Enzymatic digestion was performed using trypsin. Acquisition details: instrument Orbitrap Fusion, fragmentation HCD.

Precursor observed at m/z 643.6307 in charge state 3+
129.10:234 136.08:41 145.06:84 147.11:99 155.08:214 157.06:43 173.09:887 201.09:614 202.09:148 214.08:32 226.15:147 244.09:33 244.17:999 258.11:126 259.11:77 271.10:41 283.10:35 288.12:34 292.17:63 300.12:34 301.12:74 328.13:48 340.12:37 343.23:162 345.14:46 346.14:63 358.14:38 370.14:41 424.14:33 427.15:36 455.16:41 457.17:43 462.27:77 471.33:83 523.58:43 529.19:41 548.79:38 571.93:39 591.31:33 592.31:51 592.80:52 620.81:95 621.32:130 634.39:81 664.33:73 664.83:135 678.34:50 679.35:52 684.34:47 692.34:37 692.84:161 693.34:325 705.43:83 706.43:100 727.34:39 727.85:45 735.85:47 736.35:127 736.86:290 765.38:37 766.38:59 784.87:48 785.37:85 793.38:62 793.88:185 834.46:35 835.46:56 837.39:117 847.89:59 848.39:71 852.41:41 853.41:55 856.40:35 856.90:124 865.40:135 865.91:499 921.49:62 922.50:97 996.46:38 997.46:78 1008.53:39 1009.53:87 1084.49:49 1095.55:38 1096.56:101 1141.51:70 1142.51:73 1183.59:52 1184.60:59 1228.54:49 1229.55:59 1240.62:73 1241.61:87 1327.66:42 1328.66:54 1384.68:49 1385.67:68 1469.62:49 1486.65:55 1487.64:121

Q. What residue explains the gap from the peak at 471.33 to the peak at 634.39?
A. Subtraction gives 163.06, which matches the residue mass of tyrosine (Y) (163.06).

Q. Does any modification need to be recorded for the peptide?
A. The answer is no.

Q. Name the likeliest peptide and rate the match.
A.
* AEGSNSGSGSSSSEAYKVPK | 99%

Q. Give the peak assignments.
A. 244.17 [y2] | 173.09 [a2] | 201.09 [b2] | 129.10 [y1-H2O] | 343.23 [y3] | 226.15 [y2-H2O] | 258.11 [b3] | 147.11 [y1] | 471.33 [y4] | 705.43 [y6] | 634.39 [y5] | 462.27 [int AYKV] | 346.14 [int GSNS] | 735.85 [y15(2+)] | 345.14 [b4] | 727.85 [y15-NH3(2+)+i] | 529.19 [b6-NH3] | 136.08 [imm. Y] | 1008.53 [y9] | 727.34 [y15-NH3(2+)] | 692.34 [y14(2+)] | 834.46 [y7] | 288.12 [int SEA]